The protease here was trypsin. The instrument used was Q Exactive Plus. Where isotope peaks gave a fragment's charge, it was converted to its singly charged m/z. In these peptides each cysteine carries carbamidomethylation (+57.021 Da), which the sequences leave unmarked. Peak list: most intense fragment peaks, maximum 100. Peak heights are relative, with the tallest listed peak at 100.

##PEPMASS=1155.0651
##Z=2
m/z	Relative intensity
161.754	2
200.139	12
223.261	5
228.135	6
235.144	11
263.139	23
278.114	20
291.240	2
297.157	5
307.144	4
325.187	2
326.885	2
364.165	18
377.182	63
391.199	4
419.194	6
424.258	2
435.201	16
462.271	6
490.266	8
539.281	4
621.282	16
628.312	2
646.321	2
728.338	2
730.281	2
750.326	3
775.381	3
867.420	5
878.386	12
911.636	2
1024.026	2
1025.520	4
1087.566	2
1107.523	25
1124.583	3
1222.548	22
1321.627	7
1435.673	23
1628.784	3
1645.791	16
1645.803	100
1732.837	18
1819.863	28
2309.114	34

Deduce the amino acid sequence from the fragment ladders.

The uncharged mass of the precursor at m/z 1155.0651 (2+) is 2308.116 Da.

Start at 19.018 (water plus a proton) and follow the y series from the C-terminus:
y2 307.144: +288.126 = a gap that fits C(+57.02) + K (order open)
y3 364.165: +57.021 = G
y4 435.201: +71.036 = A
y5 621.282: +186.081 = W
y6 750.326: +129.044 = E
y7 878.386: +128.060 = Q
y9 1107.523: +229.137 = a gap that fits K + T (order open)
y10 1222.548: +115.025 = D
y11 1321.627: +99.079 = V
y12 1435.673: +114.046 = N
y14 1645.803: +210.130 = a gap that fits L/I + P (order open)
y15 1732.837: +87.034 = S
y16 1819.863: +87.026 = S
Mass difference, last y ion to MH+: 489.26 = residues not identified by this step

Series: b; read from: N-terminus; start: a proton (1.007):
b2 263.139: +262.132 = a gap that fits V + Y (order open)
b3 377.182: +114.043 = N
b4 490.266: +113.084 = L/I
b(n) 1087.566: +597.300 = residues not identified by this step

Partial sequence: [262.132 Da]NLSS[210.130 Da]NVD[229.137 Da]QEWAG[288.126 Da]. Any L could be I.

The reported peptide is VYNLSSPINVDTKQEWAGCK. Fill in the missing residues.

VY weighs 262.132, for the gap of 262.132.
PI weighs 210.137, for the gap of 210.130.
TK weighs 229.143, for the gap of 229.137.
C(+57.02)K weighs 288.126, for the gap of 288.126.
Peptide mass: 2308.116 Da (calculated).

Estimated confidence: almost certain
Peak assignments: 200.139 is internal NL-CO, 228.135 is internal NL, 235.144 is a2, 263.139 is b2, 278.114 is internal YN, 307.144 is y2, 325.187 is internal PIN, 364.165 is y3, 377.182 is b3, 391.199 is internal YNL, 424.258 is internal PINV, 435.201 is y4, 462.271 is a4, 490.266 is b4, 539.281 is internal PINVD, 621.282 is y5, 646.321 is b6-H2O, 750.326 is y6, 878.386 is y7, 1087.566 is b10, 1107.523 is y9, 1222.548 is y10, 1321.627 is y11, 1435.673 is y12, 1628.784 is y14-NH3, 1645.803 is y14, 1732.837 is y15, 1819.863 is y16, 2309.114 is precursor